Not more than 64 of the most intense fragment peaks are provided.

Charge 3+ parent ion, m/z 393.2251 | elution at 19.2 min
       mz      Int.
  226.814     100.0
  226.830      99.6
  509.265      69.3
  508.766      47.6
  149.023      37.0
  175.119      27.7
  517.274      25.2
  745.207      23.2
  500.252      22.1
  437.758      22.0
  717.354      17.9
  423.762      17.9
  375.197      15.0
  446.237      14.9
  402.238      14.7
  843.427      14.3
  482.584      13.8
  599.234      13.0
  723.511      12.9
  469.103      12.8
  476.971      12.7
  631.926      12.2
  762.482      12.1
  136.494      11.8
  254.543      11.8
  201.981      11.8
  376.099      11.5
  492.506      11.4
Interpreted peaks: y1 +R = 175.12 | y3 +AE = 375.20 | y4 +A = 446.24 | y5 +A = 517.27 | y7 +AE = 717.35 | b5++ = 402.24 | b6++ +A = 437.76 | y5-NH3 = 500.25
Likeliest peptide: (tmtpro)-RAEAAAER
Match confidence: 0.99
Mods: a TMTpro tag on the N-terminus
Calculated mass: 1176.6536 Da
Bond coverage: 6 of 7
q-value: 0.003
Residues whose order the peaks leave open: A2-E3

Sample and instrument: The proteins had been digested by trypsin. The instrument in this experiment was Orbitrap Fusion Lumos.